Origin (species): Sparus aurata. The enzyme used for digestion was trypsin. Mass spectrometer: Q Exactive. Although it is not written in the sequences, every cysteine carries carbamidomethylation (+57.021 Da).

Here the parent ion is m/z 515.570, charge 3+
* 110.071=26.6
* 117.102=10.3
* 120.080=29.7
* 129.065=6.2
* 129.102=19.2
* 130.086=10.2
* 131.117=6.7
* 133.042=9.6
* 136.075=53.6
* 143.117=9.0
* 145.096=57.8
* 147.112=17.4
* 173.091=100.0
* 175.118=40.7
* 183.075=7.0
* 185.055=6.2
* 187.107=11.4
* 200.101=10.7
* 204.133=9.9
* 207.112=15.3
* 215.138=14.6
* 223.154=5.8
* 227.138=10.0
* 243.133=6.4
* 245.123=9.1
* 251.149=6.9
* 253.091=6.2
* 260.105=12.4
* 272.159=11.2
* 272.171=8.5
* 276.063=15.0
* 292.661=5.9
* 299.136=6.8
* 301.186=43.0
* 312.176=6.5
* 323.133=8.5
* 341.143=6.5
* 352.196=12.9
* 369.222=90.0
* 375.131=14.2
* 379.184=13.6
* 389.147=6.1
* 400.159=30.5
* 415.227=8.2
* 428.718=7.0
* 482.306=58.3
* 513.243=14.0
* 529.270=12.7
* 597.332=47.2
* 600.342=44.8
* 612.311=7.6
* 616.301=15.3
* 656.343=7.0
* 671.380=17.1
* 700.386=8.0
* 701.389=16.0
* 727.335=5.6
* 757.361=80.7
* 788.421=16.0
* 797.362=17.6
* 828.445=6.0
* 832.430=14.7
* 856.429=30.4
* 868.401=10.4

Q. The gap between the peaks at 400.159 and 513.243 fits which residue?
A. The step is 113.084; leucine or isoleucine (L/I) has residue mass 113.084 and matches it.

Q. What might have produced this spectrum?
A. FDHIVDDSSNNPGK
Conf.: 99%

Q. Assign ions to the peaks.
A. y1 (147.11) | y2 (204.13) | y3 (301.19) | y4 (415.23) | y5 (529.27) | y6 (616.30) | b3 (400.16) | b4 (513.24) | b5 (612.31) | b6 (727.34) | y1-H2O (129.10) | y1-NH3 (130.09) | y2-NH3 (187.11) | H immonium (110.07) | F immonium (120.08)
Further peaks fit a co-eluting peptide: TAVCDIPPR (2+), giving b2 (173.09) | y1 (175.12) | b3 (272.16) | y2 (272.17) | y3 (369.22) | y4 (482.31) | y5 (597.33) | y6 (757.36) | y7 (856.43)